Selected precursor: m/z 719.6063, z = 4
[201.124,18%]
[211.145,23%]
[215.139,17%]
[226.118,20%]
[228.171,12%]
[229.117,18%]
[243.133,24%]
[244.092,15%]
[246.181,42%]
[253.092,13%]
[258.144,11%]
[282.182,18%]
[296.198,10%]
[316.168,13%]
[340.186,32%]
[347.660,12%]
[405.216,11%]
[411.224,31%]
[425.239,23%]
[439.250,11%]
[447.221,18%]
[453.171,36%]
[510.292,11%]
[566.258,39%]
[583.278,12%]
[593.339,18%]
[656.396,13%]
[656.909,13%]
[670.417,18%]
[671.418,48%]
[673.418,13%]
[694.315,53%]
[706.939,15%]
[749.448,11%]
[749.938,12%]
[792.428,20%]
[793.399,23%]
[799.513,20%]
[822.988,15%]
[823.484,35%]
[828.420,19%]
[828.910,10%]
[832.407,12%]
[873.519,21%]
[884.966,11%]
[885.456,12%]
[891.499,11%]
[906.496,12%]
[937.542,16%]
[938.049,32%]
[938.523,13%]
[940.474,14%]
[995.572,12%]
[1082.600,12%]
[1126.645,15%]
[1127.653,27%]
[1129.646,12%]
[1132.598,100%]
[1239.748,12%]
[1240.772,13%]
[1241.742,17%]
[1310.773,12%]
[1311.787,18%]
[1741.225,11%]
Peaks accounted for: b2 253.09; b6++ 347.66; internal PEVV 425.24; b4 453.17; b5 566.26; y5 593.34; b6 694.32; y14++ 828.42; y8 906.50; y16-NH3++ 940.47; y10 1132.60
Sequence: HDEALQVADQLWEAHPEVVDYAALR
Confidence: fairly confident
Modified residues: none
Calculated mass: 2874.3937 Da
Precursor error: +0.8 ppm
Cleavages seen: 8 of 24
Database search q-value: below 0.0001
Residues the ladder does not order: H1-D2, E3-A4, V7-L11, W12-H15, P16-E17, V18-D20, Y21-R25

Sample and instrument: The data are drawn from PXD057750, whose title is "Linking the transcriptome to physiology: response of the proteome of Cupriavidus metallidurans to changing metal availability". The sample was taken from Cupriavidus metallidurans CH34. The sample: medium: Tris-buffered mineral salt medium with sodium gluconate. Enzymatic digestion was performed using trypsin. Instrument: Orbitrap Exploris 480 (fragmentation by HCD).